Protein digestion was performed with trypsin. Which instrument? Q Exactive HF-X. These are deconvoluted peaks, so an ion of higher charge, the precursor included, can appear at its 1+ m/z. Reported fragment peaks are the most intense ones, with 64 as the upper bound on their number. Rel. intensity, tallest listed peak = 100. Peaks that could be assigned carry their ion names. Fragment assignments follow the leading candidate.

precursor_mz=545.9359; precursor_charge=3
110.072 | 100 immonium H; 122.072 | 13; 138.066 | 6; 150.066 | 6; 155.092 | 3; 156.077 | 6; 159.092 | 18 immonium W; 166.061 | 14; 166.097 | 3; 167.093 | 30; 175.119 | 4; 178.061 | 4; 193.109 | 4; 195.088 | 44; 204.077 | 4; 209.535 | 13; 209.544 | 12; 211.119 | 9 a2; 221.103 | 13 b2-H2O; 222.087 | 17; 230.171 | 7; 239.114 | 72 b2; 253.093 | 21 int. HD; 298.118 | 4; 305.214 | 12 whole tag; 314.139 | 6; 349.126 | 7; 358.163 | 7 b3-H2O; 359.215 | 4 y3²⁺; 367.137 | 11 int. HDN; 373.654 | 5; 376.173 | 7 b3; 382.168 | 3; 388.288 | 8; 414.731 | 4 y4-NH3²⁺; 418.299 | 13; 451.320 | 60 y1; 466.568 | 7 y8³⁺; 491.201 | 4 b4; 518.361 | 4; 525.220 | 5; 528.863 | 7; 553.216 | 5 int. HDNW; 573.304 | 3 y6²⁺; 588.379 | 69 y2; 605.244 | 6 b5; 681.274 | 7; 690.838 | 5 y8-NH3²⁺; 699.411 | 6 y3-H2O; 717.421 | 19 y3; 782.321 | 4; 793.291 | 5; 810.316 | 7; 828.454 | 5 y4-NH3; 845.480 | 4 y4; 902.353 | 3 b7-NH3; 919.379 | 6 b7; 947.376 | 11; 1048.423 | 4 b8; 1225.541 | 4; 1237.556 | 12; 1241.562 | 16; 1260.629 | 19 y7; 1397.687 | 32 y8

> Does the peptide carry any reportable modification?
Yes. Modification(s): a TMTpro tag on K10.

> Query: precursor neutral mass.
Neutral mass: 1634.786 Da; formula: (m/z − 1.00728) × 3.

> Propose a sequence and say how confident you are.
THHDNWQEHK[TMTpro], 99%